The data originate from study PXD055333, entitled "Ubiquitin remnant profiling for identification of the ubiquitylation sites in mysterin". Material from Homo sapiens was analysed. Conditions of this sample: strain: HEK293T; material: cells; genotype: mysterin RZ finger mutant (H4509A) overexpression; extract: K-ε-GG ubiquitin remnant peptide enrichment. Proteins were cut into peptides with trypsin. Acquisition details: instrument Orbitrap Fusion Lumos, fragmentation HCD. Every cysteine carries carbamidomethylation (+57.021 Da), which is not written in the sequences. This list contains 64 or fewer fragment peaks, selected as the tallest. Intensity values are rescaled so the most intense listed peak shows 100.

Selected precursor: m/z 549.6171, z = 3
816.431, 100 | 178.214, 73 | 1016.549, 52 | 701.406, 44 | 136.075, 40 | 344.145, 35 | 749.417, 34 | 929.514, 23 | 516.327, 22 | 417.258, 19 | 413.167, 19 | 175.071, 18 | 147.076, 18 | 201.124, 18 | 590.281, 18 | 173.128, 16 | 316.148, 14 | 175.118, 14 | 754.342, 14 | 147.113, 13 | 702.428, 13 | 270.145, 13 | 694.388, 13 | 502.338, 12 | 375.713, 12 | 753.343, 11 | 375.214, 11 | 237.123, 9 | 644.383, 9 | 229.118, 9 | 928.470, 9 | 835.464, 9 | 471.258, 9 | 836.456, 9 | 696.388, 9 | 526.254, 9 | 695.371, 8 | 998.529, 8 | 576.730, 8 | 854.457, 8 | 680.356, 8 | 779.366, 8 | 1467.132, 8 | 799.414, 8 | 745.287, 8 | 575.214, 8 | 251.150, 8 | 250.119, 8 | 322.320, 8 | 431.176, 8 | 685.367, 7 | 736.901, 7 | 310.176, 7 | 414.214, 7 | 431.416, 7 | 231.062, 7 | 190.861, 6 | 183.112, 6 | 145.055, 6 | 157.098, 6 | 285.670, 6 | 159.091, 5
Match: SSLDDLSIDGQVK(gg)R
Reliability: very high, 99%
Modifications: a diglycine remnant of ubiquitin on K13 | Molecular formula: C67H115N21O27 | Calculated mass: 1645.8271 Da | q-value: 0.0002 | Protein's organism: Homo sapiens | Observed mass: 1645.829 Da
Peak assignments:
mz,ion
147.076,a2
175.071,b2
175.118,y1
270.145,b3-H2O
316.148,int SLD
344.145,int LDD
417.258,y2
431.176,int SLDD
516.327,y3
644.383,y4
680.356,y11 2+
701.406,y5
736.901,y12 2+
799.414,y6-NH3
816.431,y6
929.514,y7
998.529,y8-H2O
1016.549,y8